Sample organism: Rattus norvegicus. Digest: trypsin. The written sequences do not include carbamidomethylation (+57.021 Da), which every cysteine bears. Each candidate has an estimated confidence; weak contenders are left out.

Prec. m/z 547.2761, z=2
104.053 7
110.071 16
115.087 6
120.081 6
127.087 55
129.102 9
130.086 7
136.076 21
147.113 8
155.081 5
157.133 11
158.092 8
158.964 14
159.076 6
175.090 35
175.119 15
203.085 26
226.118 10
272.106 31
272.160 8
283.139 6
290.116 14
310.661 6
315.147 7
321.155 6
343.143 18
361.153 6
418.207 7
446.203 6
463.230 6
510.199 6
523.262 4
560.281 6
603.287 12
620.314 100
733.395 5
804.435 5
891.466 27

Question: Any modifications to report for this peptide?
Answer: Negative.

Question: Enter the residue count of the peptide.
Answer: The peptide is 11 residues long.

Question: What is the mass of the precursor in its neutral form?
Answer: Taking the proton mass 1.00728 off the m/z and then multiplying by 2 gives 1092.538 Da.

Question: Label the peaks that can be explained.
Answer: y1 +R at 175.119, y5 at 523.262, y6 +P at 620.314, y6++ at 310.661, y7 +I at 733.395, y8 +A at 804.435, y9 +S at 891.466, b2 +AM at 203.085, b3 +S at 290.116, b4 +A at 361.153, y1-NH3 at 158.092, y2-NH3 at 321.155, y6-NH3 at 603.287, b3-H2O at 272.106, b4-H2O at 343.143, a2 at 175.090, internal PG-CO at 127.087, internal PG at 155.081, internal SA at 159.076, internal PGA at 226.118, internal SAI at 272.160, internal PGAG at 283.139, internal PGAGY at 446.203, M immonium at 104.053, Y immonium at 136.076

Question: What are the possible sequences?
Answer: AMSAIPGAGYR (confident, 99%)

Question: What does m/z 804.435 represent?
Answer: The peak at m/z 804.435 belongs to y8, i.e. the last 8 residues (AIPGAGYR), charge 1+.

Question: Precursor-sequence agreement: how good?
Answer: Error -0.9 ppm vs. calculated m/z 547.2766.

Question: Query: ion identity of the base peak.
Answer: m/z 620.314 = y6; the last 6 residues (PGAGYR), charge 1+.

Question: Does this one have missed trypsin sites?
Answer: Zero.